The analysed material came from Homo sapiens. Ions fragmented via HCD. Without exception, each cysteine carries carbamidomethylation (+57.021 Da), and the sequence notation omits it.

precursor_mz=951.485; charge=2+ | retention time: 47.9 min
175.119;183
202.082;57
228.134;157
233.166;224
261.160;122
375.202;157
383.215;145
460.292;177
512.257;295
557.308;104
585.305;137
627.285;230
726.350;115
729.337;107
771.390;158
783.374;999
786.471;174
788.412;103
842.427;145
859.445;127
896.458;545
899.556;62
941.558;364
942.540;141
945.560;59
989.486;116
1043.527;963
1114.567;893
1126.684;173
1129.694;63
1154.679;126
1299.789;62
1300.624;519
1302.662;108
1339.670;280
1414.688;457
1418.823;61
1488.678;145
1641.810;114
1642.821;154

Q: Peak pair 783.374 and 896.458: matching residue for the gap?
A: The step is 113.084; leucine or isoleucine (L/I) has residue mass 113.084 and matches it.

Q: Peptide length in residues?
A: Residues: 17.

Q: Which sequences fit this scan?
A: FLGGLNWAFIGVDEAHR
Conf.: high
Close rivals: n/a

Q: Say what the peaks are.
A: 175.119 = y_1, 383.215 = y_3, 512.257 = y_4, 627.285 = y_5, 726.350 = y_6, 783.374 = y_7, 896.458 = y_8, 1043.527 = y_9, 1114.567 = y_10, 1414.688 = y_12, 1641.810 = y_15, 261.160 = b_2, 375.202 = b_4, 788.412 = b_7, 859.445 = b_8, 585.305 = b_6-NH3, 842.427 = b_8-NH3, 989.486 = b_9-NH3, 233.166 = a_2, 228.134 = int LN, 1642.821 = y_15 13C

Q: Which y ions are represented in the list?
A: y1, y3, y4, y5, y6, y7, y8, y9, y10, y12 and y15.

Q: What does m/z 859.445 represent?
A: That's b_8 at m/z 859.445, in other words the first 8 residues (FLGGLNWA), charge 1+.

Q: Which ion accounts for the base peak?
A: The ion at m/z 783.374 is y_7, corresponding to the last 7 residues (GVDEAHR), charge 1+.